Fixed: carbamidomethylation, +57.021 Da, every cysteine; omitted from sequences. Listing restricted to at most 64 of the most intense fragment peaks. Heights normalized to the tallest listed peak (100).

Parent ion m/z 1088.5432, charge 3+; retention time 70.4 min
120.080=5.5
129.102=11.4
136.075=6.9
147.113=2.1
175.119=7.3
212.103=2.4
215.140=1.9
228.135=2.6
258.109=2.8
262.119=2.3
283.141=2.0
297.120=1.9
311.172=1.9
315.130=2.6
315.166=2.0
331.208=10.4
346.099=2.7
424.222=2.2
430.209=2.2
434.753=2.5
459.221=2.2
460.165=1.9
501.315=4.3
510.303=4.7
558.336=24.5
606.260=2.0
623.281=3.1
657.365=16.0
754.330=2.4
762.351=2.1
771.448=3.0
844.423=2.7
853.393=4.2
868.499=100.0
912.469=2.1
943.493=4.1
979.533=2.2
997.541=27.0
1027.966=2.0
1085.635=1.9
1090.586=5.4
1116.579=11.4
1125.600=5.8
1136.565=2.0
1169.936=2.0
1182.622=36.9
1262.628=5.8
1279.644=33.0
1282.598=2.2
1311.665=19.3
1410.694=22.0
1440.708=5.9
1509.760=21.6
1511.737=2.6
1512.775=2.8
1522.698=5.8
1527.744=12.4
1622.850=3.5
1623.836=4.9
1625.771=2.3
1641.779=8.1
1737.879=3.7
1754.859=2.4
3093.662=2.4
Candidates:
1. KVGPQFPNTFYMVINSEEGQEPNVGGIGVR: 99%
PTMs: none | Monoisotopic mass: 3262.6081 Da | Share of listed intensity explained: 84% | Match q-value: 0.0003 | Observed mass: 3262.608 Da | Residues whose order the peaks leave open: K1-Q5, P7-F10, N23-V24, G26-I27, G28-V29
Fragment matches: 175.119: y1 | 331.208: y3 | 501.315: y5 | 558.336: y6 | 771.448: y8 | 868.499: y9 | 434.753: y9++ | 997.541: y10 | 1125.600: y11 | 1182.622: y12 | 1311.665: y13 | 1440.708: y14 | 1527.744: y15 | 1641.779: y16 | 1754.859: y17 | 510.303: b5 | 657.365: b6 | 1116.579: b10 | 1279.644: b11 | 1410.694: b12 | 1509.760: b13 | 1622.850: b14 | 912.469: b16++ | 979.533: y10-H2O | 1262.628: b11-NH3 | 212.103: int. PN | 228.135: int. IN | 258.109: int. QE | 283.141: int. GPQ | 297.120: int. EGQ-H2O | 311.172: int. PNV | 315.130: int. EGQ | 315.166: int. INS | 430.209: int. GPQF | 460.165: int. NSEE | 623.281: int. PNTFY | 120.080: immonium F | 136.075: immonium Y

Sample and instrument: Digestion enzyme: trypsin. Run on Orbitrap Exploris 480.